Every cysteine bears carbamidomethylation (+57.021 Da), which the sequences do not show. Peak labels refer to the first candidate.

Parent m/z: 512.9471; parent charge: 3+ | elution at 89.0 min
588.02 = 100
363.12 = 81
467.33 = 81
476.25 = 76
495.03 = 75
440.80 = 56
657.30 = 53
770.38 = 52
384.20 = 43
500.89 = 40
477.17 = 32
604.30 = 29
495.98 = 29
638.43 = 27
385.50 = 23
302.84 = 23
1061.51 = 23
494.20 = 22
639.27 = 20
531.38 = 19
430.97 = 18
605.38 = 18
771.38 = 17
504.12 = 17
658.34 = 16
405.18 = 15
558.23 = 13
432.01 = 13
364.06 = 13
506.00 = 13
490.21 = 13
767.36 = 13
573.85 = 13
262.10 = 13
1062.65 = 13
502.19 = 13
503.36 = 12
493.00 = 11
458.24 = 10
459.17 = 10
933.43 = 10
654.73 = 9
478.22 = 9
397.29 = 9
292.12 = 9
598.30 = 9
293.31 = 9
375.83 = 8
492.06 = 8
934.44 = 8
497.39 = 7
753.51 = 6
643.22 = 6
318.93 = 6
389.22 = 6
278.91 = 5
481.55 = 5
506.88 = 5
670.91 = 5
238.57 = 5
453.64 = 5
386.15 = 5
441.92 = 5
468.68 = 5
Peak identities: {"262.10": "y2+", "363.12": "y3+", "476.25": "y4+", "238.57": "y4++", "604.30": "y5+", "302.84": "y5++", "767.36": "y6+", "384.20": "y6++", "440.80": "y7++", "490.21": "y8++", "598.30": "y10++", "654.73": "y11++", "558.23": "b5+", "657.30": "b6+", "770.38": "b7+", "386.15": "b7++", "933.43": "b8+", "467.33": "b8++", "1061.51": "b9+", "531.38": "b9++", "588.02": "b10++", "638.43": "b11++", "458.24": "y4-H2O+ or b8-H2O++", "364.06": "y3+ 13C", "477.17": "y4+ 13C", "658.34": "b6+ 13C", "771.38": "b7+ 13C", "1062.65": "b9+ 13C"}
Match: IDLSEVLYQITSR
Confidence: 99%
Mass error: -0.0 ppm; Bonds covered: 9 of 12; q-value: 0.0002

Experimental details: Proteolytic enzyme: trypsin. The method of fragmentation was CID. Low-resolution MS/MS; allow 0.5 m/z on fragment masses.